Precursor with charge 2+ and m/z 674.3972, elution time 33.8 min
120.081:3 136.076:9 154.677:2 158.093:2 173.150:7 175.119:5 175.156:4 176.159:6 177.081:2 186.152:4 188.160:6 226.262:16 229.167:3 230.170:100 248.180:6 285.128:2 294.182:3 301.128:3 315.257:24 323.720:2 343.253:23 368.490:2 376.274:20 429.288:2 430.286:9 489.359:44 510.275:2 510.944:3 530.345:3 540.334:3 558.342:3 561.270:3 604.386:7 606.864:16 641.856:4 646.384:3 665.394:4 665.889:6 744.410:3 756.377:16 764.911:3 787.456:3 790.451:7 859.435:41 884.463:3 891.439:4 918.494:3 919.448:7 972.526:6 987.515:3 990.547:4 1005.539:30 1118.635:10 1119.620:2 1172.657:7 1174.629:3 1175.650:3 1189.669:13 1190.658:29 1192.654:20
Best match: (+229.16)-ISQDADLK(+229.16)
Probability correct: 0.99
Chemical formula: C53[13C]8H104N12[15N]2O19
Calculated monoisotopic mass: 1346.7811 Da
Matched intensity: 57%
Source protein: Ankycorbin (RAI14, Q9P0K7)
Organism: Homo sapiens
Observed mass: 1346.780 Da
Order taken from the database: D4-A5
Peak labels: 376.274 [y1+]; 489.359 [y2+]; 604.386 [y3+]; 790.451 [y5+]; 1005.539 [y7+]; 343.253 [b1+]; 430.286 [b2+]; 558.342 [b3+]; 744.410 [b5+]; 859.435 [b6+]; 972.526 [b7+]; 540.334 [b3-H2O+]; 315.257 [a1+]; 530.345 [a3+]; 665.394 [precursor-H2O++]; 665.889 [precursor-NH3++]; 230.170 [cleaved tag]

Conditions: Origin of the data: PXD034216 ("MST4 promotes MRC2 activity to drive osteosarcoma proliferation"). Source organism: Homo sapiens. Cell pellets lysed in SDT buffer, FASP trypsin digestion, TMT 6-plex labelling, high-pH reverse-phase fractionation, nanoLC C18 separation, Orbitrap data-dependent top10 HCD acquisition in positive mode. Sample conditions: strain: SaOS-2; material: osteosarcoma cells; tmt mix: MST4 overexpression and empty vector control, three replicates each. The protease here was trypsin. Note that the data were acquired on Orbitrap Fusion with HCD fragmentation.